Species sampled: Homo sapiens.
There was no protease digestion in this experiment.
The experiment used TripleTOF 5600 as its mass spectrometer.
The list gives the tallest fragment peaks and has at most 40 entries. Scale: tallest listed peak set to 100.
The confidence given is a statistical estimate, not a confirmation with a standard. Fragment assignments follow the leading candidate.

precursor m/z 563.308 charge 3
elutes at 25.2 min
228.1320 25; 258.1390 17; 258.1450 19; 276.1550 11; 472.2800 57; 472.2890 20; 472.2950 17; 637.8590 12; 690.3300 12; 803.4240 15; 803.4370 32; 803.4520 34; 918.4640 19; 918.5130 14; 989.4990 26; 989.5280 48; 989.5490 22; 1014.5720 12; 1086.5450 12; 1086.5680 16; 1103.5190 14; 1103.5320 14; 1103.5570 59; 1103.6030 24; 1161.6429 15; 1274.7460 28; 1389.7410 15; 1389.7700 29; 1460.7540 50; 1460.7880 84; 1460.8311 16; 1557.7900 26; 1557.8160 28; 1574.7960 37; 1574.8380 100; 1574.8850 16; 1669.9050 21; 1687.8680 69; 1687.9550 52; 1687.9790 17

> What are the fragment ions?
* 276.16 = y2
* 472.28 = y4
* 1014.57 = y9
* 1161.64 = y10
* 1274.75 = y11
* 637.86 = y11²⁺
* 1389.74 = y12
* 1460.79 = y13
* 1574.84 = y14
* 228.13 = b2
* 258.15 = y2-H2O
* 1557.79 = y14-NH3

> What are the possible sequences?
LNADLFRGTLDPVEK
Match confidence: confident, 98%

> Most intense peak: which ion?
Peak at m/z 1574.8380, assigned y14: the last 14 residues (NADLFRGTLDPVEK), charge 1+.

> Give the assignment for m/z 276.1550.
At m/z 276.1550: y2, corresponding to the last 2 residues (EK), charge 1+.

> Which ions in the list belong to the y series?
y2, y4, y9, y10, y11, y12, y13 and y14.

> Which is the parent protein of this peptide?
Heat shock cognate 71 kDa protein (HSPA8, P11142), residues 305 to 319.